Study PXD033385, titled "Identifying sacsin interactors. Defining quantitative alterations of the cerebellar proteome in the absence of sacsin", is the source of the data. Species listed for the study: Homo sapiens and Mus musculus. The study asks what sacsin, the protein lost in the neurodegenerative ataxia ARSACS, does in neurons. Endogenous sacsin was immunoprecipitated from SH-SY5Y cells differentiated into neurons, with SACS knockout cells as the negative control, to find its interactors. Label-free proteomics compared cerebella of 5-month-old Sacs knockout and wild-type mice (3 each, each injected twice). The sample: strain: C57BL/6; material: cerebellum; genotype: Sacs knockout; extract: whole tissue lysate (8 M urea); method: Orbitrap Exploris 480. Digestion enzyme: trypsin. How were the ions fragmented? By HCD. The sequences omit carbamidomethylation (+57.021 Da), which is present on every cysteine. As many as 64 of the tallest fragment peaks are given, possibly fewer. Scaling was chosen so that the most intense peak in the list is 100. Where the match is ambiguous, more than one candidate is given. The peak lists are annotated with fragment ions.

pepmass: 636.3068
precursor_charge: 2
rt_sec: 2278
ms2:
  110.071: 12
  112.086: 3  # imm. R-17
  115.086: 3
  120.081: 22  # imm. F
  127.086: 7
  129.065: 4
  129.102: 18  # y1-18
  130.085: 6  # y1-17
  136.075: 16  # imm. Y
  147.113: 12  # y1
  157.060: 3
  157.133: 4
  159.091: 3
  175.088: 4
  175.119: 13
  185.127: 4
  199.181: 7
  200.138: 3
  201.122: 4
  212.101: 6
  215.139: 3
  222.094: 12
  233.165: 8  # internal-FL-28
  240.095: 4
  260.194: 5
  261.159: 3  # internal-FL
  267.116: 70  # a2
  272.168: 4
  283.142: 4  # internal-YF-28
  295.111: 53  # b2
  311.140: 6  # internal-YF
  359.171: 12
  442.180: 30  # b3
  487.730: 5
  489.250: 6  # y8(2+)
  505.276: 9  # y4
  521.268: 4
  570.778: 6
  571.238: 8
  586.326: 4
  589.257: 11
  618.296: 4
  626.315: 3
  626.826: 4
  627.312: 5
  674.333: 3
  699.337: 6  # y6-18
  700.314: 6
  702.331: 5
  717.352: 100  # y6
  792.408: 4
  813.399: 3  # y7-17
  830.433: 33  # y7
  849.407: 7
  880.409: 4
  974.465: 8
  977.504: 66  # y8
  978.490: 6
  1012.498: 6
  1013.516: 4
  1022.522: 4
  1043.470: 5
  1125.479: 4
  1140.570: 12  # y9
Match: MYFLPDRSDK, 99%
Modified residues: none
Chemical formula: C57H86N14O17S
Share of listed intensity explained: 67%
Measured neutral mass: 1270.599 Da
Order not fixed by the main ion series: P5-D6, R7-D9